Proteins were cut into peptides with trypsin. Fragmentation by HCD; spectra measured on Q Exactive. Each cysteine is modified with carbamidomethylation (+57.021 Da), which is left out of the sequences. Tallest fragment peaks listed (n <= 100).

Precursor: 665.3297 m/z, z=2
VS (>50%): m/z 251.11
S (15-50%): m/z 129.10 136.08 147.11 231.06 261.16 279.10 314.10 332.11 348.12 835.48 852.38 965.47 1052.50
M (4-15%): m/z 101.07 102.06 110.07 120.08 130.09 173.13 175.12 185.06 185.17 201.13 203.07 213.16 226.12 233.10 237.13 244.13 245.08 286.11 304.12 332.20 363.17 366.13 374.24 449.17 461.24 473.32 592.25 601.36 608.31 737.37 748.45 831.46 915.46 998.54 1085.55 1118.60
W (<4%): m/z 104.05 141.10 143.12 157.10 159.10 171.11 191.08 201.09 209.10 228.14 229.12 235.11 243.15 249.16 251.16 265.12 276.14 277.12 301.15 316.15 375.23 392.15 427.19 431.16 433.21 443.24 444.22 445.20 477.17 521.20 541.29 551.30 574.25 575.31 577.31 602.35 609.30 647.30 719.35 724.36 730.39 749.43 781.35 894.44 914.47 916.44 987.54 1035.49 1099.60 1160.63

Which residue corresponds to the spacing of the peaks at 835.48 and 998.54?
The difference is 163.06, which corresponds to tyrosine (Y), residue mass 163.06.

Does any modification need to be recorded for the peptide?
No modification to report.

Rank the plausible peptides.
#1 DDTYSFQVINK (confidence 0.99)

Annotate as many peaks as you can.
{"immonium Q": 101.07, "immonium F": 120.08, "y1-H2O": 129.10, "y1-NH3": 130.09, "immonium Y": 136.08, "y1": 147.11, "a2": 203.07, "b2": 231.06, "y2-H2O": 243.15, "y2-NH3": 244.13, "y2": 261.16, "a3": 304.12, "b3-H2O": 314.10, "b3": 332.11, "int SFQ": 363.17, "y3": 374.24, "y4": 473.32, "b4-H2O": 477.17, "y9-H2O++": 541.29, "y5": 601.36, "y6": 748.45, "y7": 835.48, "y8": 998.54, "y9": 1099.60}

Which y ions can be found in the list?
y1, y2, y3, y4, y5, y6, y7, y8 and y9.

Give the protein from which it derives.
HEAT repeat-containing protein 1 (HEATR1, Q9H583), residues 1338 to 1348.